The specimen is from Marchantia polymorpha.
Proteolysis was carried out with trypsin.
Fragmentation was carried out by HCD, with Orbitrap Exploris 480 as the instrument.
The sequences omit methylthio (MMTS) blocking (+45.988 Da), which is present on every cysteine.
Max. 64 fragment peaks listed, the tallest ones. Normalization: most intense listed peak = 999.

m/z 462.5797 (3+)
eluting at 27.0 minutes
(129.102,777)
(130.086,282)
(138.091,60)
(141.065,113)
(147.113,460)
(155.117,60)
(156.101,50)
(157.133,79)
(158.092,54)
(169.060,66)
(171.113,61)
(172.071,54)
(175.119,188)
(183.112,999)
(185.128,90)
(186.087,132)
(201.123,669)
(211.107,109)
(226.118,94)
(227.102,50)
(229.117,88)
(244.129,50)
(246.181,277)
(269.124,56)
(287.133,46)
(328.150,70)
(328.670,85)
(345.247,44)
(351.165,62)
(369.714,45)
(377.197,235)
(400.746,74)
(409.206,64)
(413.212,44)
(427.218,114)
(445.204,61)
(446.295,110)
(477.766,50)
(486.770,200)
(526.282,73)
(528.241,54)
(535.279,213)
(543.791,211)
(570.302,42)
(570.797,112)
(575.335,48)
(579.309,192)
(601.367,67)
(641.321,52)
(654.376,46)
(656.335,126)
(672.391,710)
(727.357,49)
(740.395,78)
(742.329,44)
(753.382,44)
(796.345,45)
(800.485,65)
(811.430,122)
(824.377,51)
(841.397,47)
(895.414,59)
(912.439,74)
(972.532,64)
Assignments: 129.102: y_1-H2O, 130.086: y_1-NH3, 147.113: y_1, 158.092: AN-CO internal, 171.113: VA internal, 172.071: NG internal, 186.087: AN internal, 201.123: a_2, 211.107: b_2-H2O, 227.102: PE internal, 229.117: b_2, 244.129: DK internal, 246.181: y_2, 328.150: PET internal, 345.247: y_3, 400.746: y_7 2+, 427.218: PETV internal, 446.295: y_4, 477.766: y_9-H2O 2+, 486.770: y_9 2+, 526.282: PETVV internal, 535.279: y_10-NH3 2+, 543.791: y_10 2+, 570.302: y_11-H2O 2+, 570.797: y_11-NH3 2+, 575.335: y_5, 579.309: y_11 2+, 654.376: y_6-H2O, 672.391: y_6, 800.485: y_7, 972.532: y_9
Peptide: EVANGDKPETVVK
How sure: firm, 99%
Not ruled out: -
Modifications: none
Share of listed intensity explained: 62%
Bonds covered: 10 of 12
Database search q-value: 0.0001